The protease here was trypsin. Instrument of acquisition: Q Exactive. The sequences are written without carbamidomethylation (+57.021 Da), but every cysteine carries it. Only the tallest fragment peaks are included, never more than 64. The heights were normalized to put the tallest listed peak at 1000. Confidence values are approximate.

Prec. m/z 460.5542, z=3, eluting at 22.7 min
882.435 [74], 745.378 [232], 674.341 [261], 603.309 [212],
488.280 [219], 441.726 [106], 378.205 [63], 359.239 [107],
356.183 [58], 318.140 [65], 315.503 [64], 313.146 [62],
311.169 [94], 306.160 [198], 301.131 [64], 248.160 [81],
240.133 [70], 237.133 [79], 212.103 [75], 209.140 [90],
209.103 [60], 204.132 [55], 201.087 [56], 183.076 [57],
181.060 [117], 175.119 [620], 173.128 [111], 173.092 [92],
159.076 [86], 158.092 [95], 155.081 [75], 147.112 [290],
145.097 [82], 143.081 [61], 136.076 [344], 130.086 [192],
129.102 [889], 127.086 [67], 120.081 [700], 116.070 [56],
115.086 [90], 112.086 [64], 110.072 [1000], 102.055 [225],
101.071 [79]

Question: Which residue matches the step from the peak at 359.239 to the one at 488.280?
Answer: The residue mass of glutamate (E) is 129.043, which matches the gap of 129.041.

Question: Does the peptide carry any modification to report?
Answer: Yes. Present: oxidation on M2.

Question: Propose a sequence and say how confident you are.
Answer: NM[+15.9949]HVHAADEALR [very high, 99%]

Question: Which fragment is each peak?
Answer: imm(H) = 110.072 | y1 = 175.119 | y6 = 674.341 | y7 = 745.378 | imm(E) = 102.055 | y4 = 488.280 | y5 = 603.309 | y3 = 359.239 | y8^2 = 441.726 | y1-NH3 = 158.092 | y8 = 882.435 | b5^2 = 318.140 | imm(R-NH3) = 112.086